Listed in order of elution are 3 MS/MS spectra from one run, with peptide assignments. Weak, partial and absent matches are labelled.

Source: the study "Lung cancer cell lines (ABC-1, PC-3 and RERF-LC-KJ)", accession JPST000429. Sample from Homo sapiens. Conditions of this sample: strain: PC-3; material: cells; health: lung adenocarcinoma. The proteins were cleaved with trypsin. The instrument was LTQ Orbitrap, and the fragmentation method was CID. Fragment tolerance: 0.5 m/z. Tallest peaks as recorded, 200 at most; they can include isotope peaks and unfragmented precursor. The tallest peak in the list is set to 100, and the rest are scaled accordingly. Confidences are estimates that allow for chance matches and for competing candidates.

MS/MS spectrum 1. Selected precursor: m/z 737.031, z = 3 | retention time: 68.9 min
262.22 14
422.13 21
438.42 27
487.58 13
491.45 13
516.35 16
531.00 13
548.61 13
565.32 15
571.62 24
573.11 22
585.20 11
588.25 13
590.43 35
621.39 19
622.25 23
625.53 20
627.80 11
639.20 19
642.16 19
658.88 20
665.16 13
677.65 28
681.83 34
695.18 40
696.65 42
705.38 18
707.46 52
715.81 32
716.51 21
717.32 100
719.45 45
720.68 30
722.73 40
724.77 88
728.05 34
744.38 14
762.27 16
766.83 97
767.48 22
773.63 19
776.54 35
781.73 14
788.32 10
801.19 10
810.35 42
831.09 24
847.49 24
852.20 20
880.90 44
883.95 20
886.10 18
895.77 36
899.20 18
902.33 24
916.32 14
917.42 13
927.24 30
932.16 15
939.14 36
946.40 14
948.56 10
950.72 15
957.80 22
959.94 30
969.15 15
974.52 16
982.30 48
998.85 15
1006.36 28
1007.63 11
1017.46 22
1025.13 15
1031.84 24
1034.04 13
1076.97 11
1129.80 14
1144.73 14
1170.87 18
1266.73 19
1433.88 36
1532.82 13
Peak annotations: y2 +DK at 262.22, y5 +QEA at 590.43, y6 +S at 677.65, y7 +V at 776.54, y8 +A at 847.49, y10 +AL at 1031.84, y18(2+) at 895.77, y20(2+) +YG at 1006.36, b13(2+) at 625.53, b14(2+) +L at 681.83, b15 +A at 1433.88, b15(2+) at 717.32, b16 +V at 1532.82, b16(2+) at 766.83, b17(2+) +S at 810.35, b19(2+) +QE at 939.14, b20(2+) +A at 974.52
Best match: VVYGGGAAEISC[+71.0371]ALAVSQEADK
Conf.: 90%
Could also be: none
Organism: Homo sapiens

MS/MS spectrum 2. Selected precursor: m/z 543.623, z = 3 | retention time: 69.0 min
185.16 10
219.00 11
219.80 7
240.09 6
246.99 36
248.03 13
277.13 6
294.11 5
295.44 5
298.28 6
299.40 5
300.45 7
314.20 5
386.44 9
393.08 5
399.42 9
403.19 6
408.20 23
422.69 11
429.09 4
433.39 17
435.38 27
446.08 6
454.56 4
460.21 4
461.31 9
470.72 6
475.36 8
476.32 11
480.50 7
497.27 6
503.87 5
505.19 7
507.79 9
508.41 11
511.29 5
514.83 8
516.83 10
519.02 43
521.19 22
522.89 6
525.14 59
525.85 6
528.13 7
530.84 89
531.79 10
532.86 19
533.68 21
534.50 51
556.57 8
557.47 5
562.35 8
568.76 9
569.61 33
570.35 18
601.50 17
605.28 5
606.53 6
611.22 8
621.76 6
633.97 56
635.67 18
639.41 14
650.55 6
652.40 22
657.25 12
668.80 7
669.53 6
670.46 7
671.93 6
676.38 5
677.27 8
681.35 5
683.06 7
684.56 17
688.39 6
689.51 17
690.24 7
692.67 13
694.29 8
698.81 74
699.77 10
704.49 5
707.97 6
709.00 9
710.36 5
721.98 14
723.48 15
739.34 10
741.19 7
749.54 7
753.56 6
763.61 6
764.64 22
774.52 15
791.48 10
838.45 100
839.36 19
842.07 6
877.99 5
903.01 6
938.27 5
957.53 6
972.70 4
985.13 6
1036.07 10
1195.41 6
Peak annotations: none made
Best match: unassigned

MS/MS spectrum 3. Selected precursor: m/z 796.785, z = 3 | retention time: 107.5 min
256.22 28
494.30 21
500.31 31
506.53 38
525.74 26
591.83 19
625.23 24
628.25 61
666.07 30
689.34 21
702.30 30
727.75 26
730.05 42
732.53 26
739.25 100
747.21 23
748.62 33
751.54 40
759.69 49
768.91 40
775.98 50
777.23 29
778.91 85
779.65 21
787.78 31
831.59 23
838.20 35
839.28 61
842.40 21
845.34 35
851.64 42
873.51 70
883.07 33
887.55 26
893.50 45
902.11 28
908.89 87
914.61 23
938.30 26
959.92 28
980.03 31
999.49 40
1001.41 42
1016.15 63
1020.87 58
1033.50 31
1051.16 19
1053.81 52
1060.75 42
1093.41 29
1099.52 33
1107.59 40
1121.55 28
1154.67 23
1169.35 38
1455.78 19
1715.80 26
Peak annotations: none made
Best match: no confident match